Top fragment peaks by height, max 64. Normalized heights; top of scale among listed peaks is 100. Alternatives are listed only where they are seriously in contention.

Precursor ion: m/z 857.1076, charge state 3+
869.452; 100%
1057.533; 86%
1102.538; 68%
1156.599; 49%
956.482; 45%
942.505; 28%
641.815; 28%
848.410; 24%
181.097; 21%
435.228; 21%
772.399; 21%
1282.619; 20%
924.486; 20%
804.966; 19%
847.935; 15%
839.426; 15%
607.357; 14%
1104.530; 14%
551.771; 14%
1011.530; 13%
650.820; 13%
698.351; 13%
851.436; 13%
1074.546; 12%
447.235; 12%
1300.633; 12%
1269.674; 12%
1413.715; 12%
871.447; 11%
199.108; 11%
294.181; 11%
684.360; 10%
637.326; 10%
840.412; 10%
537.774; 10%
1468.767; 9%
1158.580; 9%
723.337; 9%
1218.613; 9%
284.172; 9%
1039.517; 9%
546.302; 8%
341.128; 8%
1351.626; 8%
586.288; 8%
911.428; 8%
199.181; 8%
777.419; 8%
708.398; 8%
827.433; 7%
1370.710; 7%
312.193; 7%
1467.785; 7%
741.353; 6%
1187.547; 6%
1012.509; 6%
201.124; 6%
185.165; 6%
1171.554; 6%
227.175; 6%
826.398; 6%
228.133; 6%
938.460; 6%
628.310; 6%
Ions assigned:
- y2+, 284.172
- y3+, 447.235
- y4+, 546.302
- y6+, 772.399
- y7+, 869.452
- y7++, 435.228
- y8+, 956.482
- y9+, 1057.533
- y10+, 1156.599
- y11+, 1269.674
- y13+, 1467.785
- b2+, 227.175
- b6+, 607.357
- b7+, 708.398
- b9+, 942.505
- b10+, 1102.538
- b10++, 551.771
- b12+, 1300.633
- b12++, 650.820
- b13+, 1413.715
- b19++, 1012.509
- y9-H2O+, 1039.517
- b8-H2O+, 777.419
- b9-H2O+, 924.486
- b12-H2O+, 1282.619
- b12-H2O++, 641.815
- b13-H2O++, 698.351
- a2+, 199.181
- a10+, 1074.546
- precursor-NH3+++, 851.436
- PT-H2O internal, 181.097
- PT internal, 199.108
- LS internal, 201.124
- PTL-H2O internal, 294.181
- PTL internal, 312.193
- PPEVY internal, 586.288
Proposed peptide: LLSHGVTSFC(+57.02)PTLVTSPPEVYHK, probability 99%
Modifications: carbamidomethylation on C10
Error: -1.4 ppm
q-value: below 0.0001
Protein match: N-acetylglucosamine-6-phosphate deacetylase (Amdhd2, Q8JZV7)
Protein positions: 98-120
Species: Mus musculus

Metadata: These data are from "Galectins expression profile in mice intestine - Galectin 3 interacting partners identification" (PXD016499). The analysed material came from Mus musculus. The sample: strain: C57BL/6; material: jejunum enterocytes. Peptides were generated by digestion with trypsin. Fragmentation method: HCD.